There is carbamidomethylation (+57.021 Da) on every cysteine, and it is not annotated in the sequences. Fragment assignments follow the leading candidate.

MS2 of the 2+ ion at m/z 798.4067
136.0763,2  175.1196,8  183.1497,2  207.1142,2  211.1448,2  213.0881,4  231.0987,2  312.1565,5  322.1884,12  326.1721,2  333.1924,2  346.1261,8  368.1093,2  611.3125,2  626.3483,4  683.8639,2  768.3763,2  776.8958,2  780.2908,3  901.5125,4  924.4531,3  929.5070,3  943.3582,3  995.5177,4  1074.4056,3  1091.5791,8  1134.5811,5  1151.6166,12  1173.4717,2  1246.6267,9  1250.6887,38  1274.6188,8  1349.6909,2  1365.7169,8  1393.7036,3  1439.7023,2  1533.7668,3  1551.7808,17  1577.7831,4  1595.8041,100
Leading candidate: no confident match
Precursor neutral mass: 1594.799 Da

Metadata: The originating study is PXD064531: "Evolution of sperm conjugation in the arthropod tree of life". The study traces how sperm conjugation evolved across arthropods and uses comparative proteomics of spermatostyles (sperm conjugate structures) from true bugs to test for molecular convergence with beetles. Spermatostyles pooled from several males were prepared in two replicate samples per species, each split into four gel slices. Experimental condition: organism: Cuerna striata; material: spermatostyles (pooled from several males); extract: SDS-PAGE gel slice, in-gel tryptic digest; fraction: gel slice 2. The digesting enzyme was trypsin. The measurements were made on Orbitrap Fusion Lumos.